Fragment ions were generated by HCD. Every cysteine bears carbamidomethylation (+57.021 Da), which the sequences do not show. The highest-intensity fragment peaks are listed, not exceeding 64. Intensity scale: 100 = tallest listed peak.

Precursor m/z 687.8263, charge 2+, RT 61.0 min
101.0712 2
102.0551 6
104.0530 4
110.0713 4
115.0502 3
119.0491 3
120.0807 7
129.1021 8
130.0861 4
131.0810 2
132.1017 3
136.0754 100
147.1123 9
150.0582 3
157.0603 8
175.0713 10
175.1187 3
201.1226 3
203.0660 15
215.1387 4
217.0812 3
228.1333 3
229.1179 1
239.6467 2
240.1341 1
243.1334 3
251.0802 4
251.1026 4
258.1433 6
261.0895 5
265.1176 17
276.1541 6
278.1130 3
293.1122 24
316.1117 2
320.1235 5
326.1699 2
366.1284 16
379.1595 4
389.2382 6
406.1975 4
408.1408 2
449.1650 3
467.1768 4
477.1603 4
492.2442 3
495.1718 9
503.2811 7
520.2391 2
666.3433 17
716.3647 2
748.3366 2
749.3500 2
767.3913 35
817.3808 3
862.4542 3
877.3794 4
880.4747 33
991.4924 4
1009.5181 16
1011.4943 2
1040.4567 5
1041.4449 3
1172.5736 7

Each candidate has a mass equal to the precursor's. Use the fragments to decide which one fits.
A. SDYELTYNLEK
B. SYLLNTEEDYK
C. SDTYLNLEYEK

A, SDYELTYNLEK.

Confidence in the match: secure
Fragment annotation:
- 136.0754: imm(Y)
- 767.3913: y6
- 880.4747: y7
- 293.1122: int. YE
- 265.1176: int. TY
- 666.3433: y5
- 1009.5181: y8
- 366.1284: b3
- 203.0660: b2
- 175.0713: a2
- 495.1718: b4
- 147.1123: y1
- 129.1021: y1-H2O
- 503.2811: y4
- 1172.5736: y9
- 102.0551: imm(E)
- 389.2382: y3
- 276.1541: y2
- 258.1433: y2-H2O
- 406.1975: int. YEL
- 130.0861: y1-NH3
- 215.1387: int. LT
- 379.1595: int. TYN
- 477.1603: b4-H2O
- 467.1768: a4
- 492.2442: int. LTYN
- 243.1334: int. EL
- 278.1130: int. YN
- 228.1333: int. NL
- 520.2391: int. YNLE
- 408.1408: int. DYE